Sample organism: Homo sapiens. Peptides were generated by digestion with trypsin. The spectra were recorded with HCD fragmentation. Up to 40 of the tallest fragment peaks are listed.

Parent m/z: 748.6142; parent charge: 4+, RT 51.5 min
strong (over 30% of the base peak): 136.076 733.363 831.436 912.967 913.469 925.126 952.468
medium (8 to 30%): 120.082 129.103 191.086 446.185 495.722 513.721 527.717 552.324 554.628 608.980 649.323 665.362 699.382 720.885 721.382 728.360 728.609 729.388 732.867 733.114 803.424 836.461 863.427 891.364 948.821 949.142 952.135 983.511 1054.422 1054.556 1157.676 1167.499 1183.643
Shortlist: {"M(+15.99)AGQSREDYIYGFQFKAFHFYLTR": "secure"}
Modified residues: oxidation on M1
Molecular formula: C140H195N35O37S
Matched intensity: 64%
Protein match: Ecto-ADP-ribosyltransferase 3 (ART3, Q13508)
Measured neutral mass: 2990.428 Da
Residues whose order the peaks leave open: M1-A2, G3-Q4, S5-D8, G12-F13, F15-K16, F18-H19, F20-R24
Peak identities: imm F (120.082), imm Y (136.076), a2 (191.086), b8 2+ (446.185), b9 2+ (527.717), y13 3+ (554.628), y14 3+ (608.980), y10 2+ (665.362), y5 (699.382), y11-NH3 2+ (720.885), y11-NH3 2+ isotope (721.382), y11 2+ (729.388), y13 2+ (831.436), y20 3+ (863.427), b8 (891.364), y14 2+ (912.967), y14 2+ isotope (913.469), y22 3+ (925.126), y7 (983.511), b9 (1054.422), y8 (1054.556), b10 (1167.499)